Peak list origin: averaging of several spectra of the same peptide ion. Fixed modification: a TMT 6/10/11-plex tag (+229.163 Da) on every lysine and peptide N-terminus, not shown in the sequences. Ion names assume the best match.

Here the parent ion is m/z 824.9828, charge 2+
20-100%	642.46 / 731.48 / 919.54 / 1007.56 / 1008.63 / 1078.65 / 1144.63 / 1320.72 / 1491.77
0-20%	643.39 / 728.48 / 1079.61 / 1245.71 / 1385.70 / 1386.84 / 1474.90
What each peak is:
642.46 b4
643.39 b4 isotope
731.48 y7
1007.56 y9
1008.63 y9 isotope
1078.65 y10
1079.61 y10 isotope
1144.63 b8
1245.71 b9
1320.72 y12
1385.70 b11-H2O
1474.90 b12
Potential peptides: {"VNQAIYLLTTGAR": "99%"}
Modified residues: only the fixed ones; Formula: C71[13C]4H126N19[15N]O21; Intensity explained: 82%

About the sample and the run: Organism(s): Zea mays. Acquired with CID fragmentation. Fragments were measured at unit resolution, so match them within 0.5 m/z.